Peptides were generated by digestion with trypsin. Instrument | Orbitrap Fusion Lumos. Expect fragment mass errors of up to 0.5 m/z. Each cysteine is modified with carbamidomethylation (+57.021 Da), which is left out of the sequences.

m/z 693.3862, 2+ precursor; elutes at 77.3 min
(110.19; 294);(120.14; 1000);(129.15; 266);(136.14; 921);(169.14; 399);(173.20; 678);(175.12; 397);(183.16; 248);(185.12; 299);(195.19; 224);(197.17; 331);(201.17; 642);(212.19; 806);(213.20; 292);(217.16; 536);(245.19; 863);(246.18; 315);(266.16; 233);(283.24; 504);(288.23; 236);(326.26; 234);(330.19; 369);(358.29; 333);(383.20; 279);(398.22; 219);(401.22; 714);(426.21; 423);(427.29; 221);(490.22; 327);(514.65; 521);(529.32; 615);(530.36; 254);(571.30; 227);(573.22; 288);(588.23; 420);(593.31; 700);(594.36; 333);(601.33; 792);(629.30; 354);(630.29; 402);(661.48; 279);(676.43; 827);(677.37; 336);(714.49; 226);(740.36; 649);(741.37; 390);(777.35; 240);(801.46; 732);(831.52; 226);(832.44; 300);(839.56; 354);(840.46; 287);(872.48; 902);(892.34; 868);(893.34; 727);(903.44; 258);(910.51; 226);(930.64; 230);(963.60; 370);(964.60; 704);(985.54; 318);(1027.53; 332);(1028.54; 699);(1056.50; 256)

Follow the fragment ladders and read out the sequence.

The neutral mass calculated from the precursor m/z 693.3862 and charge 2+ is 1384.758 Da.

Stepping through the y ions from the C-terminus, beginning from water plus a proton (19.018):
y1 175.12: +156.10 = R
y2 288.23: +113.11 = L/I
y ion 601.33: +313.10 = an open gap
y ion 714.49: +113.16 = L/I
y ion 801.46: +86.97 = S
y ion 872.48: +71.02 = A
y ion 985.54: +113.06 = L/I
y ion 1056.50: +70.96 = A
Gap from the last y ion to MH+: 329.27 = an open gap

b series, read from the N-terminus, starting from a proton (1.007):
b2 201.17: +200.16 = tentatively A + E, or L/I + S, or T + V, order unknown
b3 330.19: +129.02 = E
b4 401.22: +71.03 = A

The steps fix <gap 200.16>EALASL<gap 313.10>LR, where a mass stands for residues that they leave open. L is written for L/I.

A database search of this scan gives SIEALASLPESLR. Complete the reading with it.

200.16 = SI (calculated 200.116)
313.10 = PES (calculated 313.127)
The peptide's calculated mass is 1384.756 Da.

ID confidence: very high, 99%
Fragment ions: y1 175.12, y2 288.23, y5 601.33, y6 714.49, y7 801.46, y8 872.48, y9 985.54, y10 1056.50, y11^2+ 593.31, b2 201.17, b3 330.19, b4 401.22, b2-18 183.16, b4-18 383.20, a2 173.20